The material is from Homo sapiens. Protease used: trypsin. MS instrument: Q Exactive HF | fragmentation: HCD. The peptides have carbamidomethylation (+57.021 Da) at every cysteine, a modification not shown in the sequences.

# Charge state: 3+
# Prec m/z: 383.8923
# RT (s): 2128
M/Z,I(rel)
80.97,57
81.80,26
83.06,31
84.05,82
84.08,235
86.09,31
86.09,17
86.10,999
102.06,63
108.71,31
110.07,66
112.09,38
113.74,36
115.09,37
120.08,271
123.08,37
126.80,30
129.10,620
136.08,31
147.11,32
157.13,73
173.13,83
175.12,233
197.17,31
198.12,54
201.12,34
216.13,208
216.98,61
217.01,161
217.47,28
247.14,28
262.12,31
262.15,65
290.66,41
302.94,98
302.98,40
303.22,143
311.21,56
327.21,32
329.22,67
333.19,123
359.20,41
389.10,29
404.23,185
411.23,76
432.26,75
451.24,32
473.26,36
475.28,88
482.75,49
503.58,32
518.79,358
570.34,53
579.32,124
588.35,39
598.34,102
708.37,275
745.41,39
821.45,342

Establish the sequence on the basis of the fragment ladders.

Precursor at m/z 383.8923 and 3+, hence neutral mass 1148.655 Da.

y ions in order from the C-terminus, measured from water plus a proton (19.018):
y1 175.12: +156.10 = R
y2 303.22: +128.10 = K
y3 432.26: +129.04 = E
y4 579.32: +147.06 = F
y5 708.37: +129.05 = E
y6 821.45: +113.08 = L/I
MH+ exceeds the last y ion by 328.21, corresponding to a gap (residues unknown)

b series | from N-terminus | start H+ (1.007):
b2 201.12: +200.11 = tentatively L/I + S, or T + V, order unknown
b3 329.22: +128.10 = K

What the steps support is <gap 200.11>KLEFEKR; they leave the rest open. Read L as L or I.

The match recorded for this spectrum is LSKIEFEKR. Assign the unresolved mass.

Gap 200.11 -> LS (200.116)
Peptide mass: 1148.655 Da (calculated).

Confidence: 99%
Fragment ions: [(84.05, "imm E-H2O"), (84.08, "imm K-NH3"), (86.10, "imm L/I"), (102.06, "imm E"), (112.09, "imm R-NH3"), (120.08, "imm F"), (173.13, "a2"), (175.12, "y1"), (198.12, "internal-SK-H2O"), (201.12, "b2"), (216.13, "internal-SK"), (303.22, "y2"), (311.21, "b3-H2O"), (329.22, "b3"), (411.23, "y6++"), (432.26, "y3"), (475.28, "y7++"), (518.79, "y8++"), (579.32, "y4"), (708.37, "y5"), (821.45, "y6")]